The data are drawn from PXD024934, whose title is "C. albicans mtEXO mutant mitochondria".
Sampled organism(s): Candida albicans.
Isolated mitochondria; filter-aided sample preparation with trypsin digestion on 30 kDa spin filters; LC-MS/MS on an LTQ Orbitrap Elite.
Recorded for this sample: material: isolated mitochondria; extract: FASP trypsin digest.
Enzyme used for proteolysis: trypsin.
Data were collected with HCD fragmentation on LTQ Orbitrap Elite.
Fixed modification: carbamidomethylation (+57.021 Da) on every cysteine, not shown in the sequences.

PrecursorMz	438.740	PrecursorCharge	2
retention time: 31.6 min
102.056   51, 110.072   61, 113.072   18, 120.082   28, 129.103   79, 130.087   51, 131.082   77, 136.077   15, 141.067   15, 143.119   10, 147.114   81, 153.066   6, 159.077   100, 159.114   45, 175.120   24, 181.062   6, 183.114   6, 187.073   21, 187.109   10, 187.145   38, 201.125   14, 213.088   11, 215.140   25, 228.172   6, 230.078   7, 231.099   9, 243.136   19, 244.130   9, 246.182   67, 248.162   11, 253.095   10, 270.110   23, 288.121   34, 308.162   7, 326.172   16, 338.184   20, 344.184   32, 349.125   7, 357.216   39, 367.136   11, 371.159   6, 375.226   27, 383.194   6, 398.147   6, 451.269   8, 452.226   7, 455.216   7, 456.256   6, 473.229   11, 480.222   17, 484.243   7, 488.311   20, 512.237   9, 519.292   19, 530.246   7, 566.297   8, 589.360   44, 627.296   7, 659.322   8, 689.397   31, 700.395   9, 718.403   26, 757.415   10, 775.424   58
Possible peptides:
* TGETIEVK: very strong, 99%
Calculated mass: 875.4600 Da
Backbone bonds with an ion: 7 of 7
Taxon: Candida albicans
Order taken from the database: none
Peaks accounted for: 147.114 -> y(1); 246.182 -> y(2); 375.226 -> y(3); 488.311 -> y(4); 589.360 -> y(5); 718.403 -> y(6); 775.424 -> y(7); 159.077 -> b(2); 288.121 -> b(3); 129.103 -> y(1)-H2O; 130.087 -> y(1)-NH3; 228.172 -> y(2)-H2O; 357.216 -> y(3)-H2O; 700.395 -> y(6)-H2O; 757.415 -> y(7)-H2O; 141.067 -> b(2)-H2O; 270.110 -> b(3)-H2O; 371.159 -> b(4)-H2O; 484.243 -> b(5)-H2O; 131.082 -> a(2); 187.073 -> internal GE; 187.145 -> internal TI-CO; 213.088 -> internal ET-H2O; 215.140 -> internal TI; 231.099 -> internal ET; 243.136 -> internal IE; 326.172 -> internal ETI-H2O; 344.184 -> internal ETI; 473.229 -> internal ETIE; 102.056 -> E immonium